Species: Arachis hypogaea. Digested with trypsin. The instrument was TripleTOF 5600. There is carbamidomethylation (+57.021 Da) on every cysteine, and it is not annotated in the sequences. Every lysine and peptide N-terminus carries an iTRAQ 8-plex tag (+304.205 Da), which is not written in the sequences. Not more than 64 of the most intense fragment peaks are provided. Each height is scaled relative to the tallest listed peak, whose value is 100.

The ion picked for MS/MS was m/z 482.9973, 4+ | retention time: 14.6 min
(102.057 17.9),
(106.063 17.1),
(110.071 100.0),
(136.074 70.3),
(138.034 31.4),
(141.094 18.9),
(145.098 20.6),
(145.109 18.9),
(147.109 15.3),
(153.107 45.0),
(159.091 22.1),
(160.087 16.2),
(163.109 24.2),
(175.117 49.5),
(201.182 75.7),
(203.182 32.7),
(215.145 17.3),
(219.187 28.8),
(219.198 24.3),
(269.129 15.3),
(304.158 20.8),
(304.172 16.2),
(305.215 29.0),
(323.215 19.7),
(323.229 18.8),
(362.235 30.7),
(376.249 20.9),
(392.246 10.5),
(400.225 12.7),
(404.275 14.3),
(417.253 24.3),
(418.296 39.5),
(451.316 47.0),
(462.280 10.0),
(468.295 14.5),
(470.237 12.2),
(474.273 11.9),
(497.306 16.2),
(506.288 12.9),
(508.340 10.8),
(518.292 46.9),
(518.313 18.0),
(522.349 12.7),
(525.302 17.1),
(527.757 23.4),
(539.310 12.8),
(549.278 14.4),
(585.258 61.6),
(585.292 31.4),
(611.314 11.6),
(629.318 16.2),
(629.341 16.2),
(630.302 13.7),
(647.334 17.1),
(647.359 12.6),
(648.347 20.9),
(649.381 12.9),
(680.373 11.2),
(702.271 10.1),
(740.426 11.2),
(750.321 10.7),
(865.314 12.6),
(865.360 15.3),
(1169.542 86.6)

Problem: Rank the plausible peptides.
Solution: {"YAREDDDLETLER": 0.99}

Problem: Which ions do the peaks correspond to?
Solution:
136.07: immonium Y
175.12: y1+
304.16: y2+
400.23: y3-NH3+
417.25: y3+
470.24: b5++
518.29: y4+
527.76: b6++
539.31: b2+
629.32: y5-H2O+
630.30: y5-NH3+
647.33: y5+
1169.54: b7+

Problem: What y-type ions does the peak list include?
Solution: y1, y2, y3, y4 and y5.